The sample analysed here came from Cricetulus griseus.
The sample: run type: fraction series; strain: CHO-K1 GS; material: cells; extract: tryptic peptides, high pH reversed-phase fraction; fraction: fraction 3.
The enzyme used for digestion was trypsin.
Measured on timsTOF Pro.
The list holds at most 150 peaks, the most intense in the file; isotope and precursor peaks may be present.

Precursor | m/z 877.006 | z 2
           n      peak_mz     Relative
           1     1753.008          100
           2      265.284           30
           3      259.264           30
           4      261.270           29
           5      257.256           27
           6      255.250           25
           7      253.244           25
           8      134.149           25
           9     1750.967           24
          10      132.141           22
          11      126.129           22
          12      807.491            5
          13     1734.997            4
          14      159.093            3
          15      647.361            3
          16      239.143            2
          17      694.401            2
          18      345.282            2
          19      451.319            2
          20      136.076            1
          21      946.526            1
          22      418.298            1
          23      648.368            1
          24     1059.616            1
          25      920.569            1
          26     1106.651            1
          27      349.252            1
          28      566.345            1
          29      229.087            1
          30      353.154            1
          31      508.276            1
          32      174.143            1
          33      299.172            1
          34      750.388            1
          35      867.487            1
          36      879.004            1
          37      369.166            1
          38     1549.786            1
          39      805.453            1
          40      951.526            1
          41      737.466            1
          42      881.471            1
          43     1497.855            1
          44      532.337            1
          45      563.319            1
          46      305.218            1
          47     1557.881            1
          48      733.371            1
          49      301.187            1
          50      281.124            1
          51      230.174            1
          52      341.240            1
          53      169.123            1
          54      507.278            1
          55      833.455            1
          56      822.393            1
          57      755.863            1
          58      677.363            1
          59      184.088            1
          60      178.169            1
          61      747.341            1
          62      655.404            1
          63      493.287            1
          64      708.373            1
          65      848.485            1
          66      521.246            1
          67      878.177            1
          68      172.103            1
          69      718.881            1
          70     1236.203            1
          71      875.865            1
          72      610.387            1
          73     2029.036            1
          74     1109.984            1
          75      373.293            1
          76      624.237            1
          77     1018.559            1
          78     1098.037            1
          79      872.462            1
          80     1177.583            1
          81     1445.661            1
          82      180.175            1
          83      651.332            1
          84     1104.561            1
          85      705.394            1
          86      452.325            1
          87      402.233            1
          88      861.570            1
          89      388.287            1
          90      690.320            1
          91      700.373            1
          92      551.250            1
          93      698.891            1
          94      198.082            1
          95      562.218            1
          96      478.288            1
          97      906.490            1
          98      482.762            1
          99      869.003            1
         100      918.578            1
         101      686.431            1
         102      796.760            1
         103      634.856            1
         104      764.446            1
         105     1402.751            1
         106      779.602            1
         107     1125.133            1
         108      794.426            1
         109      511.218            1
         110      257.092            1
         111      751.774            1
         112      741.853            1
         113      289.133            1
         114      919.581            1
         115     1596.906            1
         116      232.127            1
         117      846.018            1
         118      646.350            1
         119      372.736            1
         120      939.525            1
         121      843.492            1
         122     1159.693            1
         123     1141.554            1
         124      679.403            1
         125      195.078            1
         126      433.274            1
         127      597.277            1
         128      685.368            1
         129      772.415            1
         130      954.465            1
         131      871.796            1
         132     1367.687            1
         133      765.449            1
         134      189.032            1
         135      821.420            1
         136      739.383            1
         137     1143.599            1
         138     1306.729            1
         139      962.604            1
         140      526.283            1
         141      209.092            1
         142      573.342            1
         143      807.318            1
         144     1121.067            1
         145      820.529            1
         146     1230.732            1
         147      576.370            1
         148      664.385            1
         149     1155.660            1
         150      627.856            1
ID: (tmtpro)-INDWILQDK(tmtpro), 0.90
Mods: a TMTpro tag on the N-terminus and a TMTpro tag on K9; Backbone bonds with an ion: 8 of 8; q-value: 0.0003
Fragment annotation:
126.129,tag reporter
132.141,tag reporter
134.149,tag reporter
159.093,immonium W
418.298,b1
451.319,y1
452.325,y1 isotope
532.337,b2
566.345,y2
647.361,b3
648.368,b3 isotope
694.401,y3
805.453,a4
807.491,y4
833.455,b4
920.569,y5
946.526,b5
1059.616,b6
1106.651,y6
1753.008,prec